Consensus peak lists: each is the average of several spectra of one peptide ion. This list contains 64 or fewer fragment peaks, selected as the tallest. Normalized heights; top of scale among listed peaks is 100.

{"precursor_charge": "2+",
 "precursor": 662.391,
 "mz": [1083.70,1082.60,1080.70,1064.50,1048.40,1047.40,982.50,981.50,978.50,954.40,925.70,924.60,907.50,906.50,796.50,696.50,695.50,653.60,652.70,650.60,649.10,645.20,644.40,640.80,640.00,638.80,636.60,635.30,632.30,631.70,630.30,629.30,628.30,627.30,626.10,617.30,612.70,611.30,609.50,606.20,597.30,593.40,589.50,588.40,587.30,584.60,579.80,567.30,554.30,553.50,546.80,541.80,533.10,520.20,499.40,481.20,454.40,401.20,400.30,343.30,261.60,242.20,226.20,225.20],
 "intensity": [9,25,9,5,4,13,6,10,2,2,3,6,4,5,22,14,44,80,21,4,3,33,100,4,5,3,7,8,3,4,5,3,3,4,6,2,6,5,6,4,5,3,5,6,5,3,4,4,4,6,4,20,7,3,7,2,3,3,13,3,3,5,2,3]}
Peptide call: LQTGQTPVVRPK (99%)
Chemical formula: C58H102N18O17 | Matched intensity: 44% | Protein: Probable DNA-directed RNA polymerase I subunit RPA2 (rpa2, Q9P7X8) | Order not shown by the fragments: L1-Q2, G4-Q5, P7-V8, V9-R10, P11-K12
Peak labels:
225.20 b2-NH3
242.20 b2
343.30 b3
400.30 b4 or y3
499.40 y4
541.80 y10^2
611.30 b6-H2O
653.60 precursor-H2O^2
695.50 y6
696.50 y6 M+1
796.50 y7
981.50 y9
982.50 y9 M+1
1080.70 b10
1082.60 y10
1083.70 y10 M+1

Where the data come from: The sample was sourced from Schizosaccharomyces pombe. Dissociation method: CID. Expect fragment mass errors of up to 0.5 m/z.